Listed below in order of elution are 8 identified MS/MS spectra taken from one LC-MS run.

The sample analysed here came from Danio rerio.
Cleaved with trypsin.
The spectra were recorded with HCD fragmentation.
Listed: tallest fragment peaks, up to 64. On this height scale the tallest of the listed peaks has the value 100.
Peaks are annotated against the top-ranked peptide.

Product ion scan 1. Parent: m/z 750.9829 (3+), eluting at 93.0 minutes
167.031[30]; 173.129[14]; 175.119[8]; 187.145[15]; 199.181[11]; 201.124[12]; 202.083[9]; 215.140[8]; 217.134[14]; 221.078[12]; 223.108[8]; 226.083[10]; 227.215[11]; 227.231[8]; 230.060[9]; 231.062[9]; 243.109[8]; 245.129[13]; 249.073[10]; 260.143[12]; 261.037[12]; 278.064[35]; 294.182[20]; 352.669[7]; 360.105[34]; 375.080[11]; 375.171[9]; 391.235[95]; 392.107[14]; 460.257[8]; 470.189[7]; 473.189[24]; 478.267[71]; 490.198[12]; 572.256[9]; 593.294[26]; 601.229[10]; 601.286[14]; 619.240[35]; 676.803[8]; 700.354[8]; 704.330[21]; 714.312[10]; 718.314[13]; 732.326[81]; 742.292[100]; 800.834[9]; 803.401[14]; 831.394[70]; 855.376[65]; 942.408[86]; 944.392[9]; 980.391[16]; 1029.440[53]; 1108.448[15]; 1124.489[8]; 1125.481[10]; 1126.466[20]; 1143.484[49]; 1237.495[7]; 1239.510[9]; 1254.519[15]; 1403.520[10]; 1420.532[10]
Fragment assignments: 173.129 (internal SL-CO), 201.124 (internal SL), 202.083 (internal NS), 217.134 (internal PF-CO), 221.078 (internal VC[+45.9877]-CO), 231.062 (internal DD), 243.109 (internal QN), 245.129 (internal PF), 249.073 (internal VC[+45.9877]), 260.143 (b2), 278.064 (internal C[+45.9877]Q), 294.182 (y2), 360.105 (internal DDE), 375.171 (b3), 391.235 (y3), 392.107 (internal C[+45.9877]QN), 460.257 (y4-H2O), 473.189 (internal DDEI), 478.267 (y4), 490.198 (b4), 593.294 (y5), 601.229 (b5-H2O), 619.240 (b5), 704.330 (a6), 714.312 (b6-H2O), 732.326 (b6), 742.292 (y6), 803.401 (a7), 831.394 (b7), 855.376 (y7), 942.408 (y8), 980.391 (b8), 1029.440 (y9), 1108.448 (b9), 1125.481 (y10-H2O), 1126.466 (y10-NH3), 1143.484 (y10), 1254.519 (y11-NH3), 1403.520 (y12-NH3), 1420.532 (y12)
Proposed sequence: MKDDEIVC[+45.9877]QNSSLC[+45.9877]DSPFK
Assignment confidence: 90%

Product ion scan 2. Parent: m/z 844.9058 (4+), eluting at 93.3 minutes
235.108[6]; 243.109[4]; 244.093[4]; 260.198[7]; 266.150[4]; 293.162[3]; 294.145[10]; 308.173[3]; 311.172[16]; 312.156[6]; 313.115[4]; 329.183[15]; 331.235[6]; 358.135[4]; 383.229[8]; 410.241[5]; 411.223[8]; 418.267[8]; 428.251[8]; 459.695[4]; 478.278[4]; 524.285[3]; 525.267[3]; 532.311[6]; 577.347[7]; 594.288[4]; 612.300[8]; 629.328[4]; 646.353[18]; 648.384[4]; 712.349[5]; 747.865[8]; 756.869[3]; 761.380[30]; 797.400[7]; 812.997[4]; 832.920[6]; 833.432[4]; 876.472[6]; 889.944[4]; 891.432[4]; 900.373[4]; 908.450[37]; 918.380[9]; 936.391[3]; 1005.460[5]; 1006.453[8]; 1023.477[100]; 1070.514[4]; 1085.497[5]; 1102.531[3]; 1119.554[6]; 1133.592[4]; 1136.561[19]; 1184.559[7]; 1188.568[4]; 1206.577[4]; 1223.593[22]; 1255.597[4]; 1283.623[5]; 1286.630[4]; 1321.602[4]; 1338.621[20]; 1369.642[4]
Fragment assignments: 243.109 (internal NQ), 244.093 (internal QD), 260.198 (y2), 308.173 (internal VHA), 311.172 (b3-H2O), 312.156 (b3-NH3), 329.183 (b3), 331.235 (y3), 358.135 (internal NQD), 410.241 (b4-H2O), 411.223 (b4-NH3), 418.267 (y4), 428.251 (b4), 524.285 (b5-H2O), 525.267 (b5-NH3), 532.311 (y5), 612.300 (y11^2), 629.328 (b6), 646.353 (y6), 712.349 (b14-H2O^2), 747.865 (b15-H2O^2), 756.869 (b15^2), 761.380 (y7), 797.400 (b16-H2O^2), 832.920 (b17-H2O^2), 889.944 (b18-H2O^2), 908.450 (y8), 918.380 (b9-H2O), 936.391 (b9), 1005.460 (y9-H2O), 1006.453 (y9-NH3), 1023.477 (y9), 1136.561 (y10), 1206.577 (y11-NH3), 1223.593 (y11), 1286.630 (b13-H2O), 1321.602 (y12-NH3), 1338.621 (y12)
Proposed sequence: QTVVNSC[+45.9877]GTVGLVHAVANNQDSIDFDNNSALK
Assignment confidence: 90%

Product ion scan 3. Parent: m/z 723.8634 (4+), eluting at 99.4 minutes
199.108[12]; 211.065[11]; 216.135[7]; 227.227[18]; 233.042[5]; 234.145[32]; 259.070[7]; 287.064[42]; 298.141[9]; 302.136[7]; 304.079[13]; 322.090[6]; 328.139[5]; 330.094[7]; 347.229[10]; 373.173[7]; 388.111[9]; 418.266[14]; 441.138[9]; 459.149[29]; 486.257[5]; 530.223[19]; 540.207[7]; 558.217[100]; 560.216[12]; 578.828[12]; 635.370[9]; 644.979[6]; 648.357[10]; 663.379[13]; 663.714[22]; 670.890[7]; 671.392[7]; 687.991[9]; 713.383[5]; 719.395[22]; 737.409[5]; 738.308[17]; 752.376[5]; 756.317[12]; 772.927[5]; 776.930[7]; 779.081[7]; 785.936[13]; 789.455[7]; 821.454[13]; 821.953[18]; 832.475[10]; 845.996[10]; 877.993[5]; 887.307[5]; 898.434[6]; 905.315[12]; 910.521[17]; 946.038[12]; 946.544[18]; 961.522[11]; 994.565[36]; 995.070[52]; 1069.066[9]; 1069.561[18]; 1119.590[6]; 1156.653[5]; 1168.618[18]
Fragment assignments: 199.108 (internal PT), 216.135 (y2-H2O), 234.145 (y2), 259.070 (a2), 287.064 (b2), 298.141 (internal PAE), 302.136 (internal ATE), 304.079 (internal C[+45.9877]TA-H2O), 322.090 (internal C[+45.9877]TA), 328.139 (b6^2), 347.229 (y3), 373.173 (internal ATEA), 388.111 (b3), 418.266 (y4), 441.138 (b4-H2O), 459.149 (b4), 530.223 (a5), 540.207 (b5-H2O), 558.217 (b5), 648.357 (y6), 663.379 (y18^3), 663.714 (y18^3+i), 719.395 (y7), 738.308 (b7-H2O), 756.317 (b7), 779.081 (y21^3), 789.455 (y14^2), 832.475 (y8), 845.996 (y15^2), 887.307 (b8-H2O), 905.315 (b8), 910.521 (y16^2), 946.038 (y17^2), 946.544 (y17^2+i), 961.522 (y9), 994.565 (y18^2), 995.070 (y18^2+i), 1069.066 (y19^2), 1069.561 (y19^2+i), 1119.590 (y20^2)
Proposed sequence: HC[+45.9877]TAVPTC[+45.9877]PAELLRPIHEIATEAISK
Assignment confidence: 90%

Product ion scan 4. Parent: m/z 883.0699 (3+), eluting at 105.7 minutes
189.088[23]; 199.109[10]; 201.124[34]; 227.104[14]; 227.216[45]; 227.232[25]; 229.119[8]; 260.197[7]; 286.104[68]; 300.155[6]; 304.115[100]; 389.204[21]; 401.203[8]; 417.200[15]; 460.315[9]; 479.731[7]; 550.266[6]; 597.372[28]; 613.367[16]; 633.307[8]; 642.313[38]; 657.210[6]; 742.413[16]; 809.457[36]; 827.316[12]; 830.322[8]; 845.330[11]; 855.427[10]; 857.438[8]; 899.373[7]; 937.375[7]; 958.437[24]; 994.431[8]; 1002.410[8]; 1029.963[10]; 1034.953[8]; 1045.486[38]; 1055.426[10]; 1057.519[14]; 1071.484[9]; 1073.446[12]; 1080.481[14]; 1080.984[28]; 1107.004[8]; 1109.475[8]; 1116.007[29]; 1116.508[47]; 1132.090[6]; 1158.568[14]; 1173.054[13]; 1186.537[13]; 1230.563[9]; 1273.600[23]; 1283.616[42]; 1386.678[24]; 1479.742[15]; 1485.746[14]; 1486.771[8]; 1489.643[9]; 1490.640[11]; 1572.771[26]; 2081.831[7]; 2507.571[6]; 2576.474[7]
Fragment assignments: 189.088 (b2), 201.124 (internal LS), 229.119 (internal DI), 260.197 (y2), 286.104 (b3-H2O), 300.155 (internal DIA), 304.115 (b3), 389.204 (a4), 401.203 (internal TDIA), 417.200 (b4), 460.315 (y4), 479.731 (y8^2), 550.266 (internal PDHTV), 597.372 (y5), 642.313 (b7-H2O), 809.457 (y7), 855.427 (y15^2), 994.431 (y17^2), 1029.963 (y18^2), 1045.486 (y9), 1071.484 (y19-H2O^2), 1080.481 (y19^2), 1080.984 (y19^2+i), 1107.004 (y20-H2O^2), 1116.007 (y20^2), 1116.508 (y20^2+i), 1158.568 (y10), 1273.600 (y11), 1386.678 (y12), 1485.746 (y13), 1489.643 (b14), 1490.640 (b14+i), 1572.771 (y14)
Proposed sequence: STDIATAC[+45.9877]EHSVLDLSC[+45.9877]PDHTVIK
Assignment confidence: 90%

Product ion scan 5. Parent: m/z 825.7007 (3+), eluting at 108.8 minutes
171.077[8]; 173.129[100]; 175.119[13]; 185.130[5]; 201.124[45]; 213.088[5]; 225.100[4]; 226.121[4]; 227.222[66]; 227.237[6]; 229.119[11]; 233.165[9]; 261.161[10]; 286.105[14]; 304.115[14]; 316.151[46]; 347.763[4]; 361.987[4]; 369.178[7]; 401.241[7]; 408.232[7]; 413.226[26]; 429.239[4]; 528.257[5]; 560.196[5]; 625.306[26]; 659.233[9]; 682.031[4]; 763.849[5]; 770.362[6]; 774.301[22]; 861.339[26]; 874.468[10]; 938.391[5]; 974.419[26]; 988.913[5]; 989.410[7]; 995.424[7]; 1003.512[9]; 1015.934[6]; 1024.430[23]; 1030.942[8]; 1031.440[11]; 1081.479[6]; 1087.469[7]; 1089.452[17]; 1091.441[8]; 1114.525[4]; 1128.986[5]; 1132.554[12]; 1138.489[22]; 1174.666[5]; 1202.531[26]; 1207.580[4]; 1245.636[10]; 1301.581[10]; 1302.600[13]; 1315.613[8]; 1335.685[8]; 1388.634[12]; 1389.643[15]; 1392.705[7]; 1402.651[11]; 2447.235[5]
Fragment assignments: 173.129 (a2), 175.119 (y1), 185.130 (internal IA), 201.124 (b2), 213.088 (internal PD), 225.100 (internal HS), 229.119 (internal ID), 316.151 (b3), 401.241 (a4), 413.226 (y3), 429.239 (b4), 528.257 (y4), 625.306 (y5), 774.301 (y6), 861.339 (y7), 974.419 (y8), 1089.452 (y9), 1128.986 (y20-H2O^2), 1202.531 (y10), 1388.634 (y12), 1389.643 (y12+i)
Proposed sequence: SIDIATAC[+45.9877]EHSVLDLSC[+45.9877]PDHTR
Assignment confidence: 90%

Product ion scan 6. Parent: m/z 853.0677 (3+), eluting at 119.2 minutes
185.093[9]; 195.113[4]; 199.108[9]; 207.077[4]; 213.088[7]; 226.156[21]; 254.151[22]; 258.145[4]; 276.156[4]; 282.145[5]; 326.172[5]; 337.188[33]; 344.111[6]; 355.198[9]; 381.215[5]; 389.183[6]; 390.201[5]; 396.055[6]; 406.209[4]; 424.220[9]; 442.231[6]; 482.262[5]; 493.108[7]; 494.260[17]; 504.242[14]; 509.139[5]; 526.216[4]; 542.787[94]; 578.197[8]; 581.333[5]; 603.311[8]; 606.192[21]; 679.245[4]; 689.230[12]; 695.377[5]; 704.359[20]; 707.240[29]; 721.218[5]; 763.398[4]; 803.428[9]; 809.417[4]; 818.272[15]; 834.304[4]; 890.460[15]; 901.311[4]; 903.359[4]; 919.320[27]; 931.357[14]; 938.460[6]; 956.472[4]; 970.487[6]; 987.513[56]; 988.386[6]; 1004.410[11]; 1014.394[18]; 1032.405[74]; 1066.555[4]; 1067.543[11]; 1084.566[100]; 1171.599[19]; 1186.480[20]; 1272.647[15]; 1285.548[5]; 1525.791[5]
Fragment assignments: 185.093 (internal SP), 195.113 (internal PP), 199.108 (b2), 213.088 (internal PD), 254.151 (internal PGV), 258.145 (y2-H2O), 276.156 (y2), 282.145 (internal SPP), 326.172 (internal LPD), 344.111 (internal PPC[+45.9877]), 355.198 (internal PGVT), 381.215 (internal PPSV), 390.201 (y3), 396.055 (internal PC[+45.9877]C[+45.9877]), 442.231 (internal PGVTS), 482.262 (internal PPSVT), 493.108 (internal PPC[+45.9877]C[+45.9877]), 494.260 (y9^2), 504.242 (y4), 509.139 (internal PC[+45.9877]C[+45.9877]L), 542.787 (y10^2), 581.333 (internal PPSVTV), 603.311 (y5), 606.192 (internal PPC[+45.9877]C[+45.9877]L), 679.245 (a6), 689.230 (b6-H2O), 704.359 (y6), 707.240 (b6), 721.218 (internal PC[+45.9877]C[+45.9877]LPD), 763.398 (y15^2), 803.428 (y7), 890.460 (y8), 901.311 (b8-H2O), 919.320 (b8), 970.487 (y9-NH3), 987.513 (y9), 1004.410 (a9), 1014.394 (b9-H2O), 1032.405 (b9), 1066.555 (y10-H2O), 1067.543 (y10-NH3), 1084.566 (y10), 1171.599 (y11), 1186.480 (b11), 1272.647 (y12), 1285.548 (b12), 1525.791 (y15)
Proposed sequence: TPPC[+45.9877]C[+45.9877]LPDIPGVTSPPSVTVNNEK
Assignment confidence: 90%

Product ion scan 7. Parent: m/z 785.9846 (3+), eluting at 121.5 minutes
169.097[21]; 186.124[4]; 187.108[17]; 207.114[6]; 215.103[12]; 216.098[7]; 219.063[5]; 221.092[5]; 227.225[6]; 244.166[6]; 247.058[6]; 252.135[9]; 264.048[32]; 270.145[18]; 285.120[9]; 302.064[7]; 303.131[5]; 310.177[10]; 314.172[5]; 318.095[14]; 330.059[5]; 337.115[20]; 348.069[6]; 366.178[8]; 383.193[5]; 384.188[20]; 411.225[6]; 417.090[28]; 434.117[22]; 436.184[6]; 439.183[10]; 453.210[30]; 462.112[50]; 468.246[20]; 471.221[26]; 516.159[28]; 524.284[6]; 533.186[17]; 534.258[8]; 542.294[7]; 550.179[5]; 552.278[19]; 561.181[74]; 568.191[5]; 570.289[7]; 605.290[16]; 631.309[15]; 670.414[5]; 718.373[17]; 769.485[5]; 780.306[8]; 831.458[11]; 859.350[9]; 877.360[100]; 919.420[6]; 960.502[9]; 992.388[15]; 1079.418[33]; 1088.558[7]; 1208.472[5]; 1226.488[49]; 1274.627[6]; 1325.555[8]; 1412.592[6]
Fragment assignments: 169.097 (internal PA), 187.108 (internal SV), 216.098 (internal TN), 219.063 (internal PC[+45.9877]-CO), 221.092 (internal YG), 247.058 (internal PC[+45.9877]), 252.135 (internal PAT-H2O), 264.048 (internal C[+45.9877]N), 270.145 (internal PAT), 285.120 (internal TNS-H2O), 303.131 (internal TNS), 310.177 (y2), 330.059 (b3-H2O), 348.069 (b3), 384.188 (internal PATN), 411.225 (y3), 434.117 (a4), 439.183 (y7^2), 462.112 (b4), 468.246 (y4), 471.221 (internal PATNS), 533.186 (a5), 561.181 (b5), 568.191 (internal PC[+45.9877]YGT), 570.289 (internal PATNSV), 631.309 (y5), 780.306 (y6), 859.350 (y7-H2O), 877.360 (y7), 992.388 (y8), 1079.418 (y9), 1208.472 (y10-H2O), 1226.488 (y10), 1325.555 (y11), 1412.592 (y12)
Proposed sequence: [-17.0265]-QSC[+45.9877]NVPATNSVFSDPC[+45.9877]YGTYK
Assignment confidence: 90%

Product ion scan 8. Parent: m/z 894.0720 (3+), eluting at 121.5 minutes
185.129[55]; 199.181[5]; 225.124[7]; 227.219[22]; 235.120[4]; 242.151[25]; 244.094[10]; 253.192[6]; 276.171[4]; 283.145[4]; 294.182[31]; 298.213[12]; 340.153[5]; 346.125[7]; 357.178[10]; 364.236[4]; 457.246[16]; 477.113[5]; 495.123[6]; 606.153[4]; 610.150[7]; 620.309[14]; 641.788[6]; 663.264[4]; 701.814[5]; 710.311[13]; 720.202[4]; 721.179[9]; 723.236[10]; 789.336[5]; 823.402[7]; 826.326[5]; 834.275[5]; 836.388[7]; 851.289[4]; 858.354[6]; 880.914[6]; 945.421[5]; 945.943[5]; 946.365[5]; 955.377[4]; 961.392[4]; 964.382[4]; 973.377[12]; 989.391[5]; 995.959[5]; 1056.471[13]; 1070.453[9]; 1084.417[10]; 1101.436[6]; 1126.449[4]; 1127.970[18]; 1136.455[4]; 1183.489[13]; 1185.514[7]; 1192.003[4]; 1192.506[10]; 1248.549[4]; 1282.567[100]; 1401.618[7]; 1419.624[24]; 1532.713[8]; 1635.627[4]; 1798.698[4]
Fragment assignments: 185.129 (b2), 235.120 (internal HP), 242.151 (internal LQ), 244.094 (internal QD), 276.171 (y2-H2O), 294.182 (y2), 298.213 (b3), 346.125 (internal TED), 357.178 (internal LQD), 364.236 (internal LLH), 457.246 (y3), 495.123 (internal DC[+45.9877]TE), 620.309 (y4), 641.788 (y10^2), 663.264 (internal PEGYSE), 710.311 (y11^2), 823.402 (y13^2), 836.388 (y6), 880.914 (y14^2), 995.959 (y16^2), 1056.471 (y8), 1070.453 (y17^2), 1127.970 (y18^2), 1183.489 (y19-NH3^2), 1185.514 (y9), 1192.003 (y19^2), 1192.506 (y19^2+i), 1248.549 (y20^2), 1282.567 (y10), 1401.618 (y11-H2O), 1419.624 (y11), 1532.713 (y12)
Proposed sequence: ALLQDC[+45.9877]TEDLLHPEGYSEYYFK
Assignment confidence: 90%